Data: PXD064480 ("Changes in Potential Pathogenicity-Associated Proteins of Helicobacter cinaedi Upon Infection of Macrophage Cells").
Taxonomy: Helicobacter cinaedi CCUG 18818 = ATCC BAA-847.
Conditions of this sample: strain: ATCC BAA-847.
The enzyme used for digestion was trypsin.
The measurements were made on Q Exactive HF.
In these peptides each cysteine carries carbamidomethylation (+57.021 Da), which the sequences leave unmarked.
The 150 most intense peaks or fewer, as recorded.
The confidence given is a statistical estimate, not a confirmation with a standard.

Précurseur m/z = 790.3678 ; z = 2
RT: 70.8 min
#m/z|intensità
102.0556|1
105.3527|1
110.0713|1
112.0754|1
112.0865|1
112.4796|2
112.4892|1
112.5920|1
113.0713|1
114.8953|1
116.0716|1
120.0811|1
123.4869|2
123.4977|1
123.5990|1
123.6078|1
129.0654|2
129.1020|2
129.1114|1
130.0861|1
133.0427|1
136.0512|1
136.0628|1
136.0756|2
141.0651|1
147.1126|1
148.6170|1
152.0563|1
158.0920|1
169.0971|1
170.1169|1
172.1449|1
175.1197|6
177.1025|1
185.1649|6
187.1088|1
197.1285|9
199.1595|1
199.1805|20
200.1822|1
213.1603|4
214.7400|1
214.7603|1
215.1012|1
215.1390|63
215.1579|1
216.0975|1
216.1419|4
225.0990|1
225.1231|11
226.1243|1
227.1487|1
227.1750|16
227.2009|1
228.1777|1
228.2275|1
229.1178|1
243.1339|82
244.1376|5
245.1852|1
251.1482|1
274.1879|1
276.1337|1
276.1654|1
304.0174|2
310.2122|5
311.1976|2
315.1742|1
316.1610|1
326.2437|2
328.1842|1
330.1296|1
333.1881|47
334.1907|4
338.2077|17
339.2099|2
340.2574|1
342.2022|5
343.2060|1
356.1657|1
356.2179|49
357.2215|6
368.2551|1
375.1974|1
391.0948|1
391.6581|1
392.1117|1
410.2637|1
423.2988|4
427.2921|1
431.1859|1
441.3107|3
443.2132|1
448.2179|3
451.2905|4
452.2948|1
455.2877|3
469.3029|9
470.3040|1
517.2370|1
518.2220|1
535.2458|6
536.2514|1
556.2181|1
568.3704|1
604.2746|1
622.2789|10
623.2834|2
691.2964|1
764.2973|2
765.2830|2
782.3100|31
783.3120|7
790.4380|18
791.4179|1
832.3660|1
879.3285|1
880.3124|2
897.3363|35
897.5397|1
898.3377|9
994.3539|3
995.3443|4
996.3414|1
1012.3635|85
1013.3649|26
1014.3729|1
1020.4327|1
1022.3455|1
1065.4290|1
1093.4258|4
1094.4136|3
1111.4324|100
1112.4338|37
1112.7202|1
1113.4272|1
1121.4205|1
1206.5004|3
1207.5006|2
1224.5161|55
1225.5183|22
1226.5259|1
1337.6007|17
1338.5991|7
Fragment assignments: {"175.1197": "y1 +R", "276.1654": "y2 +T", "333.1881": "y3 +G", "448.2179": "y4 +D", "535.2458": "y5 +S", "622.2789": "y6 +S", "782.3100": "y7 +C", "391.6581": "y7^2", "897.3363": "y8 +D", "1012.3635": "y9 +D", "1111.4324": "y10 +V", "556.2181": "y10^2", "1224.5161": "y11 +I", "1337.6007": "y12 +I", "243.1339": "b2 +EI", "356.2179": "b3 +I", "469.3029": "b4 +I", "568.3704": "b5 +V", "158.0920": "y1-17", "315.1742": "y3-18", "316.1610": "y3-17", "431.1859": "y4-17", "517.2370": "y5-18", "518.2220": "y5-17", "604.2746": "y6-18", "764.2973": "y7-18", "765.2830": "y7-17", "879.3285": "y8-18", "880.3124": "y8-17", "994.3539": "y9-18", "995.3443": "y9-17", "1093.4258": "y10-18", "1094.4136": "y10-17", "1206.5004": "y11-18", "225.1231": "b2-18", "338.2077": "b3-18", "451.2905": "b4-18", "102.0556": "a1", "215.1390": "a2", "441.3107": "a4", "185.1649": "int IV-28", "187.1088": "int VD-28", "199.1805": "int II-28", "213.1603": "int IV", "215.1012": "int VD", "227.1750": "int II", "326.2437": "int IIV", "328.1842": "int IVD", "330.1296": "int VDD", "340.2574": "int III", "391.0948": "int DDC", "443.2132": "int IVDD", "112.0865": "imm(R-17)", "133.0427": "imm(C(cam))", "200.1822": "int II-28 isotope", "216.1419": "a2 isotope", "226.1243": "b2-18 isotope", "228.1777": "int II isotope", "244.1376": "b2 isotope", "334.1907": "y3 isotope", "339.2099": "b3-18 isotope", "357.2215": "b3 isotope", "452.2948": "b4-18 isotope", "470.3040": "b4 isotope", "536.2514": "y5 isotope", "623.2834": "y6 isotope", "783.3120": "y7 isotope", "898.3377": "y8 isotope", "996.3414": "y9-17 isotope", "1013.3649": "y9 isotope", "1014.3729": "y9 2nd isotope", "1112.4338": "y10 isotope", "1207.5006": "y11-18 isotope", "1225.5183": "y11 isotope", "1226.5259": "y11 2nd isotope", "1338.5991": "y12 isotope"}
Rank 1: EIIIVDDCSSDGTR (confidence 0.99)
Mods: only the fixed ones
Calculated mass: 1578.7196 Da
Backbone bonds with an ion: 12 of 13
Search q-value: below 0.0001
From protein: Glycosyltransferase (HCBAA847_1935, A0AAI8MP47)
Location: 56-69
Organism: Helicobacter cinaedi
Precursor neutral mass: 1578.721 Da
Order not fixed by the main ion series: E1-I2